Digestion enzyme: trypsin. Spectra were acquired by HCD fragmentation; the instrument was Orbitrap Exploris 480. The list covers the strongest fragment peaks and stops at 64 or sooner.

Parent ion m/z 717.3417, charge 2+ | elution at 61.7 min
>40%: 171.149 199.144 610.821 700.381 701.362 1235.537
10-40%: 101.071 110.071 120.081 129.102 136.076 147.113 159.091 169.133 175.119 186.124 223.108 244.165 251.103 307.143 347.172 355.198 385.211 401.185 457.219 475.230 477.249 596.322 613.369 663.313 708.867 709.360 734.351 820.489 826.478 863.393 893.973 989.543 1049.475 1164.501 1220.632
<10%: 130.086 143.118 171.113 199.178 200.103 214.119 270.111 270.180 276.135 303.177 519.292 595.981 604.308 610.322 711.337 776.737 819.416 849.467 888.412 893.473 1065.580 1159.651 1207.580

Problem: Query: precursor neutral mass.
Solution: Applying (m/z − 1.00728) × 2 yields 1432.669 Da.

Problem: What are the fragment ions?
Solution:
a2 171.149
b2 199.144
y11 1235.537
y7 734.351
y1-H2O 129.102
y8 863.393
y9 1049.475
y6 663.313
y10 1164.501
y2 307.143
y1 147.113
y4 477.249
Imm-W 159.091
b4 385.211
b3 270.180
y1-NH3 130.086

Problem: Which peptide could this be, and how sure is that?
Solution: VVADWEAGEGIC[Carbamidomethyl]K
ID confidence: confident

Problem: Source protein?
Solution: Nodulation protein L (maa, A0A6N2TW13, Bacteroides intestinalis), residues 125 to 137 (not unique: other genes encoding it, 4).

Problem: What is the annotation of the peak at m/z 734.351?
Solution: Assignment for m/z 734.351: y7, i.e. the last 7 residues (AGEGICK), charge 1+.